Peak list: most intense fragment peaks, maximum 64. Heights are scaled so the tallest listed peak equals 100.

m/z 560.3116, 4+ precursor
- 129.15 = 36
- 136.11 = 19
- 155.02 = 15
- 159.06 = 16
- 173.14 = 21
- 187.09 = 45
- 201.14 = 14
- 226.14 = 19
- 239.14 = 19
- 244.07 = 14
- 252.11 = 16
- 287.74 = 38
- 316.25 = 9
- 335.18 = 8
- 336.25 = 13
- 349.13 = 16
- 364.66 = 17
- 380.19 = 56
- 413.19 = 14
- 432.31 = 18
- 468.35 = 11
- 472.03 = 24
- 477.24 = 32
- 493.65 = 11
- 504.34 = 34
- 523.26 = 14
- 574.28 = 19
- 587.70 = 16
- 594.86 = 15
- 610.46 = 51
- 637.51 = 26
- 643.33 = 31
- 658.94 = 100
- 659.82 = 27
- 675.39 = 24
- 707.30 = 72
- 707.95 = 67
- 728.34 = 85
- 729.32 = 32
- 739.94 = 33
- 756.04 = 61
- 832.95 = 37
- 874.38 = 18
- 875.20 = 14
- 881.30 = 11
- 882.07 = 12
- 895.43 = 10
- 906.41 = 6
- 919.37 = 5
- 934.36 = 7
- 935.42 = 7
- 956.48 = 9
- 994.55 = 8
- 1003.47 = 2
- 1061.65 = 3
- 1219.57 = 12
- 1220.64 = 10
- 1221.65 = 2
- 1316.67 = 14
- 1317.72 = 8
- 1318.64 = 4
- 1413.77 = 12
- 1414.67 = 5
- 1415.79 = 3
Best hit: KPPGPPPGPPPPQVLQMYGRK
Certainty: confident
Intensity explained: 64%
Bond coverage: 12 of 20
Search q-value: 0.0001
Protein match: WW domain-binding protein 11 (Wbp11, Q923D5)
Position in protein: 198-218
Protein's organism: Mus musculus
Neutral mass: 2237.217 Da
Order not shown by the fragments: K1-P2, P3-G4, P12-Q13, L15-M17, Y18-K21
Assigned peaks: y(4) = 523.26, y(7) = 895.43, y(8) = 994.55, y(10) = 1219.57, y(10)++ = 610.46, y(11) = 1316.67, y(11)++ = 658.94, y(12) = 1413.77, y(12)++ = 707.30, y(12)+++ = 472.03, y(13)++ = 756.04, y(13)+++ = 504.34, y(15)++ = 832.95, y(16)++ = 881.30, b(2) = 226.14, b(4) = 380.19, b(5) = 477.24, b(5)++ = 239.14, b(6) = 574.28, b(6)++ = 287.74, b(7)++ = 336.25, b(8) = 728.34, b(8)++ = 364.66, b(9)++ = 413.19, y(1)-H2O = 129.15, a(7) = 643.33, Imm-Y = 136.11, b(8) 13C = 729.32, y(10) 13C = 1220.64, y(11) 13C = 1317.72, y(12) 13C = 1414.67

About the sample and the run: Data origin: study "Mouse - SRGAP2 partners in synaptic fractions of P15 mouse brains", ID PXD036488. Species: Mus musculus. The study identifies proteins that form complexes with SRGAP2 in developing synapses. The sample: strain: Swiss; material: brain synaptic membrane fraction; time: postnatal day 15; extract: co-immunoprecipitation, on-bead tryptic digest. The protease used was trypsin. Precursors were fragmented using HCD; instrument: Orbitrap Fusion. Fragments were measured at unit resolution, so match them within 0.5 m/z.